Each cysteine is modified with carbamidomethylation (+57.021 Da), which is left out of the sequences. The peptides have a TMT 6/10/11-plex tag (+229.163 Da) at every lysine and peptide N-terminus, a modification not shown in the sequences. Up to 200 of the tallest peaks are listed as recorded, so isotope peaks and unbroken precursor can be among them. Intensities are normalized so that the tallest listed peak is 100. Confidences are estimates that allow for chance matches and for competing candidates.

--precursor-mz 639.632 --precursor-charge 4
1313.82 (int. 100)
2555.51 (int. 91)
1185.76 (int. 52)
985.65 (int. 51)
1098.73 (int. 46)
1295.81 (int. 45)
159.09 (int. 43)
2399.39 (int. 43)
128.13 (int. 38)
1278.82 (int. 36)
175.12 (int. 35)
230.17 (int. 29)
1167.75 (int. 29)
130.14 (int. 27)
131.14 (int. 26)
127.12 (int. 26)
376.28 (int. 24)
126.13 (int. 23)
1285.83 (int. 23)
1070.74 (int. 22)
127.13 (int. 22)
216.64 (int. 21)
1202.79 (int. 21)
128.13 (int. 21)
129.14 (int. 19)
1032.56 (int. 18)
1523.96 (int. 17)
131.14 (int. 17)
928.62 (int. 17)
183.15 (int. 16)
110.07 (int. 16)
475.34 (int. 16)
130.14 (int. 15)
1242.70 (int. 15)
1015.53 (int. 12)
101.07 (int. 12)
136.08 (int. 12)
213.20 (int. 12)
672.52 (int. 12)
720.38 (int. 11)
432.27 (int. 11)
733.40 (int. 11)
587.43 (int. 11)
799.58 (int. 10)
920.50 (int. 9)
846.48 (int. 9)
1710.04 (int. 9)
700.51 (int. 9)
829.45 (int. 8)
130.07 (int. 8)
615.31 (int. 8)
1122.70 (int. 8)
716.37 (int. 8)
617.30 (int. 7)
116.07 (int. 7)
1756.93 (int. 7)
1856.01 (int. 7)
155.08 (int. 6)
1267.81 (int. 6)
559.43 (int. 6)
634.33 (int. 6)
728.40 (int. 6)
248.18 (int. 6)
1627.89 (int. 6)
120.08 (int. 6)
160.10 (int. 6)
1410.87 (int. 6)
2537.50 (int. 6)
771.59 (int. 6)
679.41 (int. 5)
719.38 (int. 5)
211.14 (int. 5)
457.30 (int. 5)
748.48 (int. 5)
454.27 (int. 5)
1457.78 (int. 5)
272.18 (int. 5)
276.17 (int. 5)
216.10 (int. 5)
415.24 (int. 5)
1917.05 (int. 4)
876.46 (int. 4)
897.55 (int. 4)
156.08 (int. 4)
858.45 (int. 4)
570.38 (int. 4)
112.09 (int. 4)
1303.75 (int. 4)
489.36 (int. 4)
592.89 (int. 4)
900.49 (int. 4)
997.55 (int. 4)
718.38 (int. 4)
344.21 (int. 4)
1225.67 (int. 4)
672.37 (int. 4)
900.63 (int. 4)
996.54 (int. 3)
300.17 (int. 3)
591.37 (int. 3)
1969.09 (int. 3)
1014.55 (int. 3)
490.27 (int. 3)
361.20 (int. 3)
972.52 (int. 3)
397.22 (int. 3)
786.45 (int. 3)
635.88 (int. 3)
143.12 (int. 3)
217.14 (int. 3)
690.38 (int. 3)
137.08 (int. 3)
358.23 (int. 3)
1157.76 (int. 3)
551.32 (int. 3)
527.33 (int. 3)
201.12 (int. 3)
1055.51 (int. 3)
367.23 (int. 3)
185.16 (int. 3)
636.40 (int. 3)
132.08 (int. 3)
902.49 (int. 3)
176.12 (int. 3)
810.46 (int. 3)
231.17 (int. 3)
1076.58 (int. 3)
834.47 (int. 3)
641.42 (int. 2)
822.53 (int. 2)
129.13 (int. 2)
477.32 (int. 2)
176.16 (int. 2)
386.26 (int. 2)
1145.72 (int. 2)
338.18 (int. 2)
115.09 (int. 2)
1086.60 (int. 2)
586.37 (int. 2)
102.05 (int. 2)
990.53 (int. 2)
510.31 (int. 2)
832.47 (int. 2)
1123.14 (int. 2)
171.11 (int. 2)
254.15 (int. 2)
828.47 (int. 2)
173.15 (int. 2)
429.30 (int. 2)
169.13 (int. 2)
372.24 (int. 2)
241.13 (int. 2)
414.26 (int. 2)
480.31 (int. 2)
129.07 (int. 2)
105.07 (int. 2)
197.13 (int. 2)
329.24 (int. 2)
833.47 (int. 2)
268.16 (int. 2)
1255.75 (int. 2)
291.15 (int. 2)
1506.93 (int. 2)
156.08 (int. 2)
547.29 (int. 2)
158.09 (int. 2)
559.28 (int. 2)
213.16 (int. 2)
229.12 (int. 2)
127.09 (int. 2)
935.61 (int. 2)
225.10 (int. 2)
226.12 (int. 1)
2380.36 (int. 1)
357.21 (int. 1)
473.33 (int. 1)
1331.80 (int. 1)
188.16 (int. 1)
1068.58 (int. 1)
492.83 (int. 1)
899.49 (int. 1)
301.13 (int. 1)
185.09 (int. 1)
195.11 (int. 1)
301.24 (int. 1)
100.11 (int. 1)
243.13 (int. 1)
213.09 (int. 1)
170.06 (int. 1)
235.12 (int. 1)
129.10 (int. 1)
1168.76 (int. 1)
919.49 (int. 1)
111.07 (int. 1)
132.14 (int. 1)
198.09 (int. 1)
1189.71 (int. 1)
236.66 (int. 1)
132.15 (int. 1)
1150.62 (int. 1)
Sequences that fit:
1) KIVEGISQPIWLVSDTRR - 0.98
Modifications: only the fixed ones | Chemical formula: C110[13C]8H197N29[15N]2O31 | Bond coverage: 16 of 17 | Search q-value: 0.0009 | Precursor neutral mass: 2554.499 Da | Order not fixed by the main ion series: T16-R17
Assigned peaks:
175.12 y1
432.27 y3
216.64 y3^2
547.29 y4
634.33 y5
733.40 y6
846.48 y7
1032.56 y8
1242.70 y10
1457.78 y12
1627.89 y14
1756.93 y15
1856.01 y16
1969.09 y17
587.43 b1
700.51 b2
799.58 b3
928.62 b4
985.65 b5
1098.73 b6
1185.76 b7
1313.82 b8
1410.87 b9
1523.96 b10
1710.04 b11
158.09 y1-NH3
414.26 y3-H2O
415.24 y3-NH3
617.30 y5-NH3
716.37 y6-NH3
828.47 y7-H2O
829.45 y7-NH3
1014.55 y8-H2O
1015.53 y8-NH3
1225.67 y10-NH3
919.49 y16-H2O^2
1167.75 b7-H2O
1295.81 b8-H2O
1506.93 b10-NH3
559.43 a1
672.52 a2
771.59 a3
900.63 a4
1070.74 a6
1157.76 a7
1285.83 a8
2555.51 prec
143.12 internal-GI-CO
171.11 internal-GI
183.15 internal-PI-CO
185.16 internal-IV-CO
198.09 internal-SQ-H2O
201.12 internal-IS
211.14 internal-PI
213.16 internal-IV
216.10 internal-SQ
226.12 internal-QP
229.12 internal-VE
272.18 internal-IW-CO
300.17 internal-IW
397.22 internal-PIW
510.31 internal-PIWL
101.07 immonium Q
102.05 immonium E
112.09 immonium R-NH3
159.09 immonium W
230.17 cleaved tag
126.13 tag reporter
127.12 tag reporter
127.13 tag reporter
128.13 tag reporter
128.13 tag reporter
129.13 tag reporter
129.14 tag reporter
130.14 tag reporter
130.14 tag reporter
131.14 tag reporter
131.14 tag reporter
132.14 tag reporter M+1
132.15 tag reporter M+1
160.10 immonium W M+1
176.12 y1 M+1
217.14 y3^2 M+1
231.17 cleaved tag M+1
1168.76 b7-H2O M+1

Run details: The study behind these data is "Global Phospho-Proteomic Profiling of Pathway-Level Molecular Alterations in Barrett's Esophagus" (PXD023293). The origin of the sample is Homo sapiens. Recorded for this sample: material: esophageal biopsy; multiplexed: Barrett's esophagus, paired adjacent normal and non-Barrett's control biopsies. Proteins were digested with trypsin. What were the spectra measured on? Q Exactive HF-X. These are deconvoluted peaks, so an ion of higher charge, the precursor included, can appear at its 1+ m/z.